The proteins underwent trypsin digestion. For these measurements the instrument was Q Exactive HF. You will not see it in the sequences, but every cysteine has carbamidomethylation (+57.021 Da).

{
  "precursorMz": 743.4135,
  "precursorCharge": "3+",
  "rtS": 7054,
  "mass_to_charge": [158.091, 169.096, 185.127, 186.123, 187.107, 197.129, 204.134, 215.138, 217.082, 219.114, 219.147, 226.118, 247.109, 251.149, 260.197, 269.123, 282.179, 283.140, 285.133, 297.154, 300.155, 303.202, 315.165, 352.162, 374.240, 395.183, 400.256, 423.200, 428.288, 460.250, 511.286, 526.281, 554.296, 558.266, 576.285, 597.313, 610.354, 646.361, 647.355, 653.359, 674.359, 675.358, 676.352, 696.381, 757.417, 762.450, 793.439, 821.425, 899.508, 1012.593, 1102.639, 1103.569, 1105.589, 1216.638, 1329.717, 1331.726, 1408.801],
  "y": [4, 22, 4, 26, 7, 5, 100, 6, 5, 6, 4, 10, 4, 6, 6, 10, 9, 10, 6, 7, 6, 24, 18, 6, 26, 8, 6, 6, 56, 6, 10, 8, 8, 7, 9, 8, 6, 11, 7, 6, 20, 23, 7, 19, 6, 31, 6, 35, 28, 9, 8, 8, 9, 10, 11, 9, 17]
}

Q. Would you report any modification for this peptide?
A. Yes, namely oxidation on M5.

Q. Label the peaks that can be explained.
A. y2 = 204.134; y3 = 303.202; y4 = 374.240; y7 = 762.450; y8 = 899.508; y9 = 1012.593; b2 = 186.123; b3 = 315.165; b6 = 674.359; b7 = 821.425; b11 = 1216.638; b12 = 1329.717; y2-NH3 = 187.107; b2-NH3 = 169.096; b3-H2O = 297.154; b5-CH4SO = 511.286; b6-CH4SO = 610.354; a6 = 646.361; internal-IA = 185.127; internal-M[Oxidation]V-CO = 219.114; internal-PQ = 226.118; internal-M[Oxidation]V = 247.109; internal-LH = 251.149; internal-PQG = 283.140; internal-HF = 285.133; internal-GEL = 300.155

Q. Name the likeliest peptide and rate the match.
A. KGELM[Oxidation]VFPQGLLHFQIAVGK
P(correct): 0.99

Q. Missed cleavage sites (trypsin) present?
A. Missed sites: 1, after K1.

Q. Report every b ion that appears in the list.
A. b2, b3, b6, b7, b11 and b12.

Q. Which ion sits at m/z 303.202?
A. You are looking at y3 at m/z 303.202, which corresponds to the last 3 residues (VGK), charge 1+.

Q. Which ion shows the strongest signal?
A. m/z 204.134 = y2; the last 2 residues (GK), charge 1+.